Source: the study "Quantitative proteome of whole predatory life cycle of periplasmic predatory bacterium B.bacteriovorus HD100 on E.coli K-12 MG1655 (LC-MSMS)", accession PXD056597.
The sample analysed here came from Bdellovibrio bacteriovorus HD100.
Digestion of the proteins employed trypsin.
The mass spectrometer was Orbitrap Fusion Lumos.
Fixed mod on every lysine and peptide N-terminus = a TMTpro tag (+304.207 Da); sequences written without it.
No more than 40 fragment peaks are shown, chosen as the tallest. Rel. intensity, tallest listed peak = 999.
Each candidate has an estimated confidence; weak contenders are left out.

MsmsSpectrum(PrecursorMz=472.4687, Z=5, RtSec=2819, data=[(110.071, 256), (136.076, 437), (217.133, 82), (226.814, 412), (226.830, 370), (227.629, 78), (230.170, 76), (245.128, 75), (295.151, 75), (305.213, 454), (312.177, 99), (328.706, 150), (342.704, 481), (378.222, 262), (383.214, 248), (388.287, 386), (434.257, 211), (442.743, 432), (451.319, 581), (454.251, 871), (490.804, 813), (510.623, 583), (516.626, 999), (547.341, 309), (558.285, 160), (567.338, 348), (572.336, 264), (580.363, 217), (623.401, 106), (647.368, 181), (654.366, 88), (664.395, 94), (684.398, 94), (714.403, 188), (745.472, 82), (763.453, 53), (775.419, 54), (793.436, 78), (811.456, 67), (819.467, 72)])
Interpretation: EIHAESGSKPFIAAHR 99%
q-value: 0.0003
From protein: Glycosyltransferase RgtA/B/C/D-like domain-containing protein (Bd2859, Q6MJC2)
Position in protein: 417-432
Protein's organism: Bdellovibrio bacteriovorus
Precursor neutral mass: 2357.307 Da
Order not fixed by the main ion series: S6-S8, H15-R16
Fragment ions: [(110.071, "immonium H"), (217.133, "internal-PF-28"), (227.629, "y4^2"), (245.128, "internal-PF"), (295.151, "y2-17"), (305.213, "tag ion"), (312.177, "y2"), (342.704, "b3^2"), (378.222, "b4^2"), (383.214, "y3"), (434.257, "b1"), (442.743, "b5^2"), (454.251, "y4"), (516.626, "b9^3"), (547.341, "b2"), (558.285, "b8^2"), (567.338, "y5"), (664.395, "internal-SGSK"), (684.398, "b3"), (714.403, "y6"), (793.436, "y12-18^2"), (811.456, "y7")]